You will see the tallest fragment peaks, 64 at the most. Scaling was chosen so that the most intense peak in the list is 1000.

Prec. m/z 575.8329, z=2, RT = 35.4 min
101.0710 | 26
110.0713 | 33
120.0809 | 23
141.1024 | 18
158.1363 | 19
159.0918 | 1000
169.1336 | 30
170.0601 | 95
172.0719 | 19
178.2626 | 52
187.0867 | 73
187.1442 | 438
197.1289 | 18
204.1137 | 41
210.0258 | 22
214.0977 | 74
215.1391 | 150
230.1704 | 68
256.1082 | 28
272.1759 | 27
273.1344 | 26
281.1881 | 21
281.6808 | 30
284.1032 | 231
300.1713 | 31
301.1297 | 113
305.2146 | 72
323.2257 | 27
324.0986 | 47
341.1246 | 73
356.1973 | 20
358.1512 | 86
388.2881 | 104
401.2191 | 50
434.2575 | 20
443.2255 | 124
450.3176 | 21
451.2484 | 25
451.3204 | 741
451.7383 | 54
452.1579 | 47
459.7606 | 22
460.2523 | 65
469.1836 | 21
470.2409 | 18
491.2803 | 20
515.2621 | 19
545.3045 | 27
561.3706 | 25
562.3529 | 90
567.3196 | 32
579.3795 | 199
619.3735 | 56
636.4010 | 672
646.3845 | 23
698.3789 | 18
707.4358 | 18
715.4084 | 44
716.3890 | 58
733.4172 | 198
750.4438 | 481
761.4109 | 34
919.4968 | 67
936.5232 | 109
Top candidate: TLWNGQK(tmtpro)
Conf.: confident
Chemical formula: C46[13C]7H84N12[15N]2O14; Monoisotopic mass: 1149.6467 Da; Precursor error: +4.0 ppm; Cleavages seen: 5 of 6; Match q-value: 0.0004; Protein: Adenylyl cyclase-associated protein 1 (Cap1, P40124); Location: 458-464; Residues the ladder does not order: T1-L2
Explained peaks:
- 159.0918: immonium W
- 451.3204: y1
- 636.4010: y3
- 750.4438: y4
- 187.1442: a2
- 579.3795: y2
- 733.4172: y4-NH3
- 215.1391: b2
- 301.1297: int(WN)
- 936.5232: y5
- 562.3529: y2-NH3
- 358.1512: int(WNG)
- 305.2146: intact tag
- 919.4968: y5-NH3
- 460.2523: y5-NH3²⁺
- 619.3735: y3-NH3
- 401.2191: b3
- 567.3196: precursor-NH3²⁺
- 300.1713: int(LW)
- 272.1759: int(LW-CO)
- 101.0710: immonium Q
- 273.1344: int(WN-CO)
- 561.3706: y2-H2O
- 172.0719: int(NG)
- 515.2621: b4
- 197.1289: b2-H2O

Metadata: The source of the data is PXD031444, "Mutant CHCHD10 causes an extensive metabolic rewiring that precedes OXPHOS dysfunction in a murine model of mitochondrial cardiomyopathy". Species sampled: Mus musculus. Conditions of this sample: material: heart. The digest was prepared with trypsin. MS/MS on Orbitrap Fusion Lumos, fragmentation by HCD.